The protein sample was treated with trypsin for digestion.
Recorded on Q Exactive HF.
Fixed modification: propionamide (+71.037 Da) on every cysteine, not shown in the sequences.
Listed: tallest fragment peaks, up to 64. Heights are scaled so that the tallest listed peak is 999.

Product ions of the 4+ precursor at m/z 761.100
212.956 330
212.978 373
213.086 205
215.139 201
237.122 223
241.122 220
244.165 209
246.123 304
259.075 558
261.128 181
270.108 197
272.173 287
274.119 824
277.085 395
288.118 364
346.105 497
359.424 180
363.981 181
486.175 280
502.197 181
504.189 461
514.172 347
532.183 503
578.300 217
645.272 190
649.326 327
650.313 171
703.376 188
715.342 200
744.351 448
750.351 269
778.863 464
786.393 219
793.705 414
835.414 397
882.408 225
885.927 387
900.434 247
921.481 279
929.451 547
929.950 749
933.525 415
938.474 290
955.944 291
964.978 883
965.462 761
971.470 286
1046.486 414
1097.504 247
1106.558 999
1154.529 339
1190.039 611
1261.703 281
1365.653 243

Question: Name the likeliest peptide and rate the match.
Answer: EM(ox)SWIADTYASTIGHYDINAHACVTGK [98%]

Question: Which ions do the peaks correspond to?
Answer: 213.086: b2-CH4SO; 215.139: int TI; 246.123: int SW-CO; 259.075: b2-H2O; 270.108: int ADT-H2O; 274.119: int SW; 277.085: b2; 288.118: int ADT; 346.105: b3-H2O; 532.183: b4-H2O; 578.300: y5; 645.272: b5-H2O; 649.326: y6; 750.351: y13²⁺; 778.863: y14²⁺; 786.393: y7; 793.705: y22³⁺; 835.414: y15²⁺; 885.927: y16²⁺; 929.451: y17²⁺; 929.950: y17²⁺+i; 955.944: y18-H2O²⁺; 964.978: y18²⁺; 971.470: y9; 1046.486: y19²⁺; 1154.529: y21²⁺; 1190.039: y22²⁺